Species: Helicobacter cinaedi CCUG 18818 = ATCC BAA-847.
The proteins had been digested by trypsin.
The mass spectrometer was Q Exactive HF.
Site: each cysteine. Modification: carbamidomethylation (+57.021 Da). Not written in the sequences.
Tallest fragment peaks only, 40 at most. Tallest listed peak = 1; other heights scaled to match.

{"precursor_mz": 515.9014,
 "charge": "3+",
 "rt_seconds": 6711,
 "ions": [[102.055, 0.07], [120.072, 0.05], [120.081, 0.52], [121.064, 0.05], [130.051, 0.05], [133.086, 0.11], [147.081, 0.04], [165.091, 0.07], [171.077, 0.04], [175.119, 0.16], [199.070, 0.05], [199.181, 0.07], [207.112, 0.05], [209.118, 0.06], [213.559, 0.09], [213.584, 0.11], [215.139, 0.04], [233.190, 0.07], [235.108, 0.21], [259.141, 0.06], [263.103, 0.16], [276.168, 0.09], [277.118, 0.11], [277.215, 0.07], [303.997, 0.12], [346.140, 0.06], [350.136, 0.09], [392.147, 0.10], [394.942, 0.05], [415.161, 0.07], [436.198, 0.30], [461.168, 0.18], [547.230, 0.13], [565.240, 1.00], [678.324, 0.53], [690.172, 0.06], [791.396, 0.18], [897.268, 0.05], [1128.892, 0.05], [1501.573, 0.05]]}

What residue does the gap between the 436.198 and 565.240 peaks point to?
Spacing 129.042 -> glutamate (E), residue mass 129.043.

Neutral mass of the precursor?
1544.682 Da, which is the difference m/z − 1.00728 multiplied by 3.

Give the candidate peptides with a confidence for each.
* ESFDFELIECTR, 99%

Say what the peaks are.
mz,ion
102.055,a1
120.081,immonium F
175.119,y1
199.070,b2-H2O
207.112,SF-CO internal
235.108,SF internal
259.141,y2-NH3
263.103,FD internal
276.168,y2
277.118,FE internal
346.140,b3-H2O
350.136,SFD internal
392.147,DFE internal
436.198,y3
461.168,b4-H2O
547.230,y4-H2O
565.240,y4
678.324,y5

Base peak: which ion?
The signal at m/z 565.240 is annotated y4: the last 4 residues (ECTR), charge 1+.